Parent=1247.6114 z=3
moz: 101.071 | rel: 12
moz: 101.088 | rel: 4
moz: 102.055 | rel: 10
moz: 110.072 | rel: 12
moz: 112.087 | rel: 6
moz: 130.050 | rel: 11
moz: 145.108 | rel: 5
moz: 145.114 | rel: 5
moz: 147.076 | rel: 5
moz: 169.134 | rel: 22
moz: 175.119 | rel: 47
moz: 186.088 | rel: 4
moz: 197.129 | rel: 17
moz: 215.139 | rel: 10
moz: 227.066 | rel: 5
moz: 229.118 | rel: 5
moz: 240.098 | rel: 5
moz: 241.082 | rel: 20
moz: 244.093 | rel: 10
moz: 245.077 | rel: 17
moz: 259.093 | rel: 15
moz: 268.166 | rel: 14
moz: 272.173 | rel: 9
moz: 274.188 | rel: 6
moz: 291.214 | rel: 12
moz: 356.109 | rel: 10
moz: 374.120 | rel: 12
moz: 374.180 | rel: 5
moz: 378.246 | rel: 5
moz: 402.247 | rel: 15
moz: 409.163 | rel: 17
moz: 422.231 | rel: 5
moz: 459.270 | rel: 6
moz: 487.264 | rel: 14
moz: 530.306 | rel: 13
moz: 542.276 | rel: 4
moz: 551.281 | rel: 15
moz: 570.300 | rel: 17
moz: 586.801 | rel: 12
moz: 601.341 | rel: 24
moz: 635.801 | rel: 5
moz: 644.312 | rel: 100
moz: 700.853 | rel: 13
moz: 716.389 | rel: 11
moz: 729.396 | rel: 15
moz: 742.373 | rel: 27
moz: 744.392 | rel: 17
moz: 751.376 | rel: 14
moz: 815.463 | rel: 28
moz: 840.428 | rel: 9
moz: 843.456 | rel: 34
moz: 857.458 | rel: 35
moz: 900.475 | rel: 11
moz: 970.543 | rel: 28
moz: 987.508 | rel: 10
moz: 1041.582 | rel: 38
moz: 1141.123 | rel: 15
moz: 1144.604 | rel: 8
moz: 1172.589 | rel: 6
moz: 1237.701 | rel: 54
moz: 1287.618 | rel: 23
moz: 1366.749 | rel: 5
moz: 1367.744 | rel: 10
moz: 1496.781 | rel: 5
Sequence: (itraq4)-RGNNSAVGSNADLTIEEDEEEEPVALQQAQQVR (prob. 99%)
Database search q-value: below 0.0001
Organism: Mus musculus
Neutral mass: 3739.812 Da
Order not shown by the fragments: R1-A6, I15-E21, P23-V24
Marked peaks:
175.119 y1
274.188 y2
402.247 y3
530.306 y4
601.341 y5
729.396 y6
857.458 y7
970.543 y8
1041.582 y9
1237.701 y11
1366.749 y12
744.392 b6
843.456 b7
422.231 b7^2
900.475 b8
987.508 b9
551.281 b10^2
1172.589 b11
586.801 b11^2
1287.618 b12
644.312 b12^2
700.853 b13^2
751.376 b14^2
840.428 y7-NH3
542.276 b10-H2O^2
635.801 b12-NH3^2
742.373 b14-H2O^2
716.389 a6
815.463 a7
169.134 int PV-CO
186.088 int NA
197.129 int PV
215.139 int LT
227.066 int ED-H2O
229.118 int DL
241.082 int EE-H2O
245.077 int ED
259.093 int EE
268.166 int PVA
356.109 int EED-H2O
374.120 int EED
101.071 imm Q
102.055 imm E
112.087 imm R-NH3
145.108 cleaved tag

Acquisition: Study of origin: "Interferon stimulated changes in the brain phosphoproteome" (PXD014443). The sample was obtained from Mus musculus. The sample: material: primary astrocytes; extract: singly phosphorylated peptides; fraction: 2. Proteolytic enzyme: trypsin. These spectra were measured on Q Exactive.